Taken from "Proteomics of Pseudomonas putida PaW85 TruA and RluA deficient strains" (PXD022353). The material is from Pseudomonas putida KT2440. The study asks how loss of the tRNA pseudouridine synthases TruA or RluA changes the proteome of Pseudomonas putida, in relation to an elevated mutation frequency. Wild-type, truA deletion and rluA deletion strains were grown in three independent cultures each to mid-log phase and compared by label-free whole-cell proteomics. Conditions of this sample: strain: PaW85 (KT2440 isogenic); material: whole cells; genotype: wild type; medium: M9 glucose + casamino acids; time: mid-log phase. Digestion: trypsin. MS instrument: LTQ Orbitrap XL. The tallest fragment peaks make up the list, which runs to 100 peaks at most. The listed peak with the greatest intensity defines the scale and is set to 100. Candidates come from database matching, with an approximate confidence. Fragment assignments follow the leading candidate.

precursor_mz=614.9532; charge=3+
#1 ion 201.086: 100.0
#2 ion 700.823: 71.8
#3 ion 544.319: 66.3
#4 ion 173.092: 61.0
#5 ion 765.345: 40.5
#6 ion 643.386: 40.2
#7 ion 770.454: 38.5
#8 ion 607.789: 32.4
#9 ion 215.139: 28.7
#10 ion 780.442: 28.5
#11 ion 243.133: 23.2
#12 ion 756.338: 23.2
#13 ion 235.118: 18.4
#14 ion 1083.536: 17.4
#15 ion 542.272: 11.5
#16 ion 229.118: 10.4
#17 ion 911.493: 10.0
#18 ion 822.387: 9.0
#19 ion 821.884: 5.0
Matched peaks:
* 544.319 = y5
* 643.386 = y6 +V
* 780.442 = y7 +H
* 911.493 = y8 +M
* 1083.536 = y10 +GD
* 542.272 = y10^2
* 607.789 = y11^2 +M
* 700.823 = y13^2 +GE
* 765.345 = y14^2 +E
* 821.884 = y15^2 +I
* 201.086 = b2 +AE
* 756.338 = y14-H2O^2
* 173.092 = a2
* 215.139 = int. EI-CO
* 243.133 = int. EI
* 822.387 = y15^2 M+1
Candidates:
  AEIEGEMGDMHVGLQAR (prob. 99%)
Formula: C75H123N23O27S2
Monoisotopic mass: 1841.8400 Da
Precursor error: -1.2 ppm
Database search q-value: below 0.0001
Protein match: Protein RecA (recA, Q88ME4)
Precursor neutral mass: 1841.838 Da
Stretches of unproven order: A1-E2, G5-E6, G8-D9, G13-R17